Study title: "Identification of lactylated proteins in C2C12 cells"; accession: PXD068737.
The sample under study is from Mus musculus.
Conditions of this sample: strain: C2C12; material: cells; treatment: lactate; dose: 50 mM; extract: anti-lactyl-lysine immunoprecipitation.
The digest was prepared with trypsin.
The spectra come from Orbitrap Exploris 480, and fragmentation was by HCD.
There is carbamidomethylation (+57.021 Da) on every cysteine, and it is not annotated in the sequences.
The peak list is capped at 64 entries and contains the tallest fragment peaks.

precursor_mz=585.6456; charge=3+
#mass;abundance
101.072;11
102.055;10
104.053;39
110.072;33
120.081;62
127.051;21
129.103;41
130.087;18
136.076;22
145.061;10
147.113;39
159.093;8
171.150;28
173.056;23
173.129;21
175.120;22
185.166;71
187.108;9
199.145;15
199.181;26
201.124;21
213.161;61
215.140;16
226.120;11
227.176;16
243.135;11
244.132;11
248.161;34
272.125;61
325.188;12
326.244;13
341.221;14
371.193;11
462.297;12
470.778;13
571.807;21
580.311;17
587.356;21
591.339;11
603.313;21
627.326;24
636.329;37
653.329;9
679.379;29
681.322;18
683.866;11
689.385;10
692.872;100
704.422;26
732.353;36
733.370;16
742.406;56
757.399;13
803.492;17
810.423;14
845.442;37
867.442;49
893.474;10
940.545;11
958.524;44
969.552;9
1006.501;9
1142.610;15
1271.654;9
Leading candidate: GDVVLQ(deam)SDHVIETLTK
Estimated confidence: confident, 99%
Mods: deamidation on Q6
Calculated mass: 1753.9098 Da
Intensity explained: 42%
Protein: Unconventional myosin-Ic (Myo1c, Q9WTI7)
Location: 990-1005
Precursor neutral mass: 1753.915 Da
Residues the ladder does not order: G1-D2, S7-D8, T13-L14
Assigned peaks: 102.06: imm. E; 110.07: imm. H; 129.10: y(1)-H2O; 130.09: y(1)-NH3; 145.06: a(2); 147.11: y(1); 173.06: b(2); 244.13: a(3); 248.16: y(2); 272.13: b(3); 371.19: b(4); 462.30: y(4); 470.78: y(8)²⁺; 571.81: y(10)²⁺; 591.34: y(5); 627.33: y(11)-H2O²⁺; 636.33: y(11)²⁺; 683.87: y(12)-H2O²⁺; 692.87: y(12)²⁺; 704.42: y(6); 742.41: y(13)²⁺; 803.49: y(7); 940.55: y(8); 1142.61: y(10); 1271.65: y(11)